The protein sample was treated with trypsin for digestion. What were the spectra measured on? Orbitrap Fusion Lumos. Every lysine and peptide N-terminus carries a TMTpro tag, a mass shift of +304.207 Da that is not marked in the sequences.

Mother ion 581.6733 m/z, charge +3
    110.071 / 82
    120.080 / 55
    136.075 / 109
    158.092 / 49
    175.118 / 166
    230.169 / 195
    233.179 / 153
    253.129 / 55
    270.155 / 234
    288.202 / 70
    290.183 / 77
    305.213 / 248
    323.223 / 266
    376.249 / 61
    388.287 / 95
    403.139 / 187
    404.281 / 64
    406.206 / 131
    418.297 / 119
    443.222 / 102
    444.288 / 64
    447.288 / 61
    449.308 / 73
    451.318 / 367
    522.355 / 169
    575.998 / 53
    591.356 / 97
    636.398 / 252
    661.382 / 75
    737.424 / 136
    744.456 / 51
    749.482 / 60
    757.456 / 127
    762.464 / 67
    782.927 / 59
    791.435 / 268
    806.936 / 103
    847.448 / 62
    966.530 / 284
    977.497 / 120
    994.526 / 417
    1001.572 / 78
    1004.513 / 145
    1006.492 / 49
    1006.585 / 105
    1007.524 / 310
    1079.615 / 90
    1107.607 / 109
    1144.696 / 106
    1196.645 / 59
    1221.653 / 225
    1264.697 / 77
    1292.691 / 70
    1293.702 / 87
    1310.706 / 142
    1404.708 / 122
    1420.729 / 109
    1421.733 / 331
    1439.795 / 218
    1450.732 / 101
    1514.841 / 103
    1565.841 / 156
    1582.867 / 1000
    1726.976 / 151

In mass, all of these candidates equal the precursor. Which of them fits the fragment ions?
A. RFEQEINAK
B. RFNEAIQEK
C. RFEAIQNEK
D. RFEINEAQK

Which one? A, RFEQEINAK.

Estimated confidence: 0.99
Annotation: 451.318 is y1 | 522.355 is y2 | 636.398 is y3 | 749.482 is y4 | 1006.585 is y6 | 737.424 is b3 | 994.526 is b5 | 1107.607 is b6 | 1221.653 is b7 | 1292.691 is b8 | 591.356 is b2-NH3 | 977.497 is b5-NH3 | 966.530 is a5 | 1079.615 is a6 | 1264.697 is a8 | 575.998 is p-NH3³⁺ | 120.080 is imm F | 305.213 is whole tag | 1293.702 is b8 iso1